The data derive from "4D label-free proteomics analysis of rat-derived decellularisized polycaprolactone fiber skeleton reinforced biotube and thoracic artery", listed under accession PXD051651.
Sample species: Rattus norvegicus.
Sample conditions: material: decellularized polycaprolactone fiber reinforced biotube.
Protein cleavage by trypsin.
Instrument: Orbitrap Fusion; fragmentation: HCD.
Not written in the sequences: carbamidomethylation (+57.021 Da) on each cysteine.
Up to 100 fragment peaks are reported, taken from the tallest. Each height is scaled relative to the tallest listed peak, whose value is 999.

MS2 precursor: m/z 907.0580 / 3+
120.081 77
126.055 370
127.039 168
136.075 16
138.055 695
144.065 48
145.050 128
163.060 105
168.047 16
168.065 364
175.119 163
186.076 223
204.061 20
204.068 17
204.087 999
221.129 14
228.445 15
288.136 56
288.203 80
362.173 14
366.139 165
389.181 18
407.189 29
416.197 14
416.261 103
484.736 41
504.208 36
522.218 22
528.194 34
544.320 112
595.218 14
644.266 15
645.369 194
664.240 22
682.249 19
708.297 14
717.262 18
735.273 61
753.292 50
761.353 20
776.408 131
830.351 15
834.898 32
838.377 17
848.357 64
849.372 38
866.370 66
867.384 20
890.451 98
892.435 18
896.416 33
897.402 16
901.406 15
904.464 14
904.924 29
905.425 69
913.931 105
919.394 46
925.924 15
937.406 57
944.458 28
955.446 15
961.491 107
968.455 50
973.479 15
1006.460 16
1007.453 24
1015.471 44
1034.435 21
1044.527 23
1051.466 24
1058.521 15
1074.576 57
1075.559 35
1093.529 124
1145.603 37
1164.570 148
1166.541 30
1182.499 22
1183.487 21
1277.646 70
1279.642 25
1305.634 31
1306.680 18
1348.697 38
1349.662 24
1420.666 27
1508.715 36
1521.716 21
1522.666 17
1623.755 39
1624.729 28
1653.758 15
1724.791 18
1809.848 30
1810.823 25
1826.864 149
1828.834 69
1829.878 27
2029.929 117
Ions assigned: 204.09 HexNAc, 138.06 HexNAc fragment, 168.07 HexNAc-2H2O, 186.08 HexNAc-H2O, 645.37 y(5), 366.14 HexHexNAc, 175.12 y(1), 1826.86 Y0, 776.41 y(6), 2029.93 Y1, 544.32 y(4), 961.49 y(8), 913.93 Y0^2, 416.26 y(3), 890.45 y(7), 288.20 y(2), 120.08 immonium F, 866.37 b(8), 848.36 b(8)-H2O, 735.27 b(7)-H2O, 937.41 b(9), 1074.58 y(9), 288.14 b(3)-H2O, 753.29 b(7), 144.07 HexNAc fragment, 919.39 b(9)-H2O, 1015.47 Y1^2, 1145.60 y(10), 504.21 b(5)-H2O, 528.19 Hex2HexNAc, 834.90 y(14)^2, 1305.63 y(11), 407.19 b(4), 944.46 y(8)-NH3, 1420.67 y(12), 664.24 b(6)-H2O, 1182.50 b(11), 522.22 b(5), 1521.72 y(13), 761.35 y(13)^2, 682.25 b(6), 389.18 b(4)-H2O, 838.38 a(8), 416.20 CALA internal
Call: GTFTDCALAN(HexNAc2Hex3)MTQQIR 0.90
Modified residues: an N-glycan of composition HexNAc2Hex3 on N10
Share of listed intensity explained: 68%
Protein: Collagen alpha-2(VI) chain (Col6a2, A6JKC0)
Position in protein: 139-154
Taxon: Rattus norvegicus
Observed mass: 2718.152 Da
Stretches of unproven order: G1-T2